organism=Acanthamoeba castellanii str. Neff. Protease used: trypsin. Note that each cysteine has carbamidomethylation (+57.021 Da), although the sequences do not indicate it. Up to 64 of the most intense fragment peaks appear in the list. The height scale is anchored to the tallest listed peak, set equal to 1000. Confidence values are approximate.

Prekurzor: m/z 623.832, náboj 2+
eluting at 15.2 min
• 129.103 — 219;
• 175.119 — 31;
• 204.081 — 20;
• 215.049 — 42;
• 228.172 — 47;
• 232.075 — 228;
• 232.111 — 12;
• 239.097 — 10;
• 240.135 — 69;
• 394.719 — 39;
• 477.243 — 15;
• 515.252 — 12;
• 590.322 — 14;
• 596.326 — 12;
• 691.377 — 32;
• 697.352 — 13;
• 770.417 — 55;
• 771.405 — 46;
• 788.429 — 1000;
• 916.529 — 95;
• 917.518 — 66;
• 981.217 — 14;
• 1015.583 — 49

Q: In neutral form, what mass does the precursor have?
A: 1245.649 Da, which is the difference m/z − 1.00728 multiplied by 2.

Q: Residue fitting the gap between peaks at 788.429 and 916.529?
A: For a gap of 128.100, the match is lysine (K), with residue mass 128.095.

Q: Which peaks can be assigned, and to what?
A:
175.119: y1 +R
477.243: y4 +SQS
590.322: y5 +I
691.377: y6 +T
788.429: y7 +P
394.719: y7++
916.529: y8 +K
1015.583: y9 +V
232.075: b2 +AC
770.417: b7
771.405: y7-NH3
204.081: a2
228.172: internal VK

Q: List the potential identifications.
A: ACVKPTISQSR
P(correct): 99%
Close rivals: none found

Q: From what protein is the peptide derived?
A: Carbohydrate binding domain cbm49 protein (ACA1_379140, L8GT02), residues 22 to 32.

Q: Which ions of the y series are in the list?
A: y1, y4, y5, y6, y7, y8 and y9.

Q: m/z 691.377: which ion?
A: That peak, m/z 691.377, is y6: the last 6 residues (TISQSR), charge 1+.

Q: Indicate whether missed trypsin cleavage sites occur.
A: Count: 0.